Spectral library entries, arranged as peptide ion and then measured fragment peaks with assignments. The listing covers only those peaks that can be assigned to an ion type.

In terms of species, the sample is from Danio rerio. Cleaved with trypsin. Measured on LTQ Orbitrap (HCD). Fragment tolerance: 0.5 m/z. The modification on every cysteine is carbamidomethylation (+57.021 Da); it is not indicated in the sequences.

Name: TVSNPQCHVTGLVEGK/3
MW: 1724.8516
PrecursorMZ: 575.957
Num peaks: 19
129.2 9 y1-18
147.2 5 y1
173.1 100 a2
201.2 22 b2
204.2 17 y2
333.2 7 y3
432.4 5 y4
554.6 9 b10-17(2+)
570.2 7 parent-18(3+)
602.4 5 y6
663.0 88 y12(2+)
703.4 10 y7
719.9 9 y13(2+)
763.5 70 y14(2+)
802.5 5 y8
939.5 6 y9
1099.6 7 y10
1100.6 5 y10 M+1
1324.7 5 y12
Confidence: 99%

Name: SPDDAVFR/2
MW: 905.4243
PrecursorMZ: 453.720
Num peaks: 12
157.1 43 a2
175.1 31 y1
185.1 28 b2
300.1 13 b3
322.2 14 y2
410.3 89 y7(2+)
492.3 43 y4
607.3 47 y5
608.3 12 y5 M+1
722.3 100 y6
723.4 38 y6 M+1
819.4 10 y7
Confidence: 99%

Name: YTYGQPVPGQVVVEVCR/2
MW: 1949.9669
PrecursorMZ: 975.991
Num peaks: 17
175.1 5 y1
247.2 9 b2-18
265.1 9 b2
428.2 7 b3
434.2 5 y3
467.2 4 b4-18
545.2 6 y4-18
571.7 12 y10(2+)
613.3 5 b5
662.3 9 y5
761.4 9 y6
762.6 4 y14(2+)
1142.6 100 y10
1143.6 25 y10 M+1
1338.7 90 y12
1339.8 44 y12 M+1
1523.7 9 y14
Confidence: 99%

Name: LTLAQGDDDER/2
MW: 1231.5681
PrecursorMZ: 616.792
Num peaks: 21
175.1 16 y1
187.2 50 a2
197.2 23 b2-18
215.1 55 b2
286.2 15 y2-18
304.3 37 y2
310.2 60 b3-18
399.4 17 b4
417.7 17 y7(2+)
419.1 18 y3
584.4 14 b6
706.2 76 y6
707.2 31 y6 M+1
817.3 35 y7-17
834.3 62 y7
835.3 15 y7 M+1
905.3 100 y8
906.3 38 y8 M+1
1018.4 73 y9
1019.4 17 y9 M+1
1119.6 15 y10
Confidence: 99%